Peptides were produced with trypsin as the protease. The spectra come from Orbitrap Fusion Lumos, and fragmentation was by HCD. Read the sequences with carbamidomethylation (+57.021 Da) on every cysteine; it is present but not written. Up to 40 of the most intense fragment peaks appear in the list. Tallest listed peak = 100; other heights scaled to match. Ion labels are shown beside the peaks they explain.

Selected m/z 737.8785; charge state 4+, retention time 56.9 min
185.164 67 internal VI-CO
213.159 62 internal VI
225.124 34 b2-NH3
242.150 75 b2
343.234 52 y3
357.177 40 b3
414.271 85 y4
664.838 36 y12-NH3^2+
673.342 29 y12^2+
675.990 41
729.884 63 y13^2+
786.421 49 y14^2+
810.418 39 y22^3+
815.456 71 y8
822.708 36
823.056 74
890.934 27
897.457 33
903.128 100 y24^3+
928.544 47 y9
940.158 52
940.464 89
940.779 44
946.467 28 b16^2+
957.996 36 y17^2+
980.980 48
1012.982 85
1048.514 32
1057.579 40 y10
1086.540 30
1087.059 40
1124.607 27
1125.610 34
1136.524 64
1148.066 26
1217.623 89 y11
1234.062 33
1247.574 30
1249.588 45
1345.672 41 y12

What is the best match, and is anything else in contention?
LQDYTGVEKDEVILQCEISKADAPVK, near certain

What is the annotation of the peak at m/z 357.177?
m/z 357.177 = b3; the first 3 residues (LQD), charge 1+.